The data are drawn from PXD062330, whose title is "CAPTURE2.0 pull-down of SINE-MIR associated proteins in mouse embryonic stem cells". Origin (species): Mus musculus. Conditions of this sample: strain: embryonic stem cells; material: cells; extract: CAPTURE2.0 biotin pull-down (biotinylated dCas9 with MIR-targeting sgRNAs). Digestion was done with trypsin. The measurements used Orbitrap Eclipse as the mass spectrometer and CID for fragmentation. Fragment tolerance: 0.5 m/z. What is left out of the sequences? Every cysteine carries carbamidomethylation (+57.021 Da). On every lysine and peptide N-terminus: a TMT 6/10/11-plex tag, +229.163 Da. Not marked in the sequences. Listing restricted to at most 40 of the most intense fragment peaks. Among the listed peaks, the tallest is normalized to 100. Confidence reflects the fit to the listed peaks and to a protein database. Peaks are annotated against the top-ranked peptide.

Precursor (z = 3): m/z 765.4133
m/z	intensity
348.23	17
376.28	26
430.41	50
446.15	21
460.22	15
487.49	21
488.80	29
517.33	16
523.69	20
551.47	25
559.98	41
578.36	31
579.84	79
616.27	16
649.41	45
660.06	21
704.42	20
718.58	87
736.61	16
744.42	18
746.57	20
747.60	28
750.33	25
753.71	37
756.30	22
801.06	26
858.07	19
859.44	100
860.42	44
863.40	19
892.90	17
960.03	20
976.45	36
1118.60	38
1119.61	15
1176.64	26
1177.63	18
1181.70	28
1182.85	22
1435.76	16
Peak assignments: 376.28 [y1], 578.36 [y3], 649.41 [y4], 859.44 [y6], 430.41 [y6 2+], 1118.60 [y9], 559.98 [y9 2+], 616.27 [y10 2+], 660.06 [y11 2+], 863.40 [b5], 976.45 [b6], 488.80 [b6 2+], 1176.64 [b8], 1435.76 [b11], 718.58 [b11 2+], 744.42 [y5-H2O], 579.84 [b8-H2O 2+], 860.42 [y6 13C], 1119.61 [y9 13C], 1177.63 [b8 13C]
Putative peptide: EQVYNISIN[Deamidated]GSPLADSK
ID confidence: highly likely
Next best: none
PTMs: deamidation on N9
Chemical formula: C95[13C]8H166N22[15N]2O34
Calculated mass: 2293.2207 Da
Explained intensity: 63%
Backbone bonds with an ion: 8 of 16
Protein: Borealin (Cdca8, Q8BHX3)
Position in protein: 218-234
Residues whose order the peaks leave open: E1-N5, N9-S11, P12-L13, D15-S16